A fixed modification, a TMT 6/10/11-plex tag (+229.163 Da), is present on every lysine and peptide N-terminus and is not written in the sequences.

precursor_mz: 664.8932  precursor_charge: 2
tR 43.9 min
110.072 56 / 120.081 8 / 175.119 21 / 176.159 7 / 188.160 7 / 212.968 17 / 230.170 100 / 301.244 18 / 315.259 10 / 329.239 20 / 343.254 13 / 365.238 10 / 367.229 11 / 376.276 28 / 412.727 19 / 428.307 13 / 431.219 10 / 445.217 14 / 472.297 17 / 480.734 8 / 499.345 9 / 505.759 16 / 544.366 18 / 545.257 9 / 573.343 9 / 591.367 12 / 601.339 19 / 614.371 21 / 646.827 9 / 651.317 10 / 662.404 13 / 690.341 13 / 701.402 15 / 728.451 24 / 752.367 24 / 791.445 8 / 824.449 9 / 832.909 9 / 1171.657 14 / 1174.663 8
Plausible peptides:
* IEEPSPAK (99%)
Chemical formula: C54[13C]8H103N11[15N]2O18; Monoisotopic mass: 1327.7753 Da; Precursor mass error: -2.6 ppm; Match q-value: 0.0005; Protein: Titin (TTN, A0A5F5PKC5); Taxon: Equus caballus
Peak labels: 376.276 y1 +K, 544.366 y3 +PA, 728.451 y5 +PS, 343.254 b1 +I, 472.297 b2 +E, 601.339 b3 +E, 614.371 y4-NH3, 315.259 a1, 573.343 a3, 230.170 whole tag
Likely also present: YEETHAELEASQK (3+), giving 591.367 y3, 651.317 b3, 662.404 y4, 752.367 b4, 791.445 y5

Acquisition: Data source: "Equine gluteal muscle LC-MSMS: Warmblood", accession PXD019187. Organism: Equus caballus. Conditions of this sample: strain: Warmblood; material: gluteus medius muscle; mixed groups: myofibrillar myopathy and control horses in one TMT10 set; extract: RIPA buffer protein extract, tryptic peptides. The proteins were cleaved with trypsin. The mass spectrometer used for acquisition was Q Exactive HF.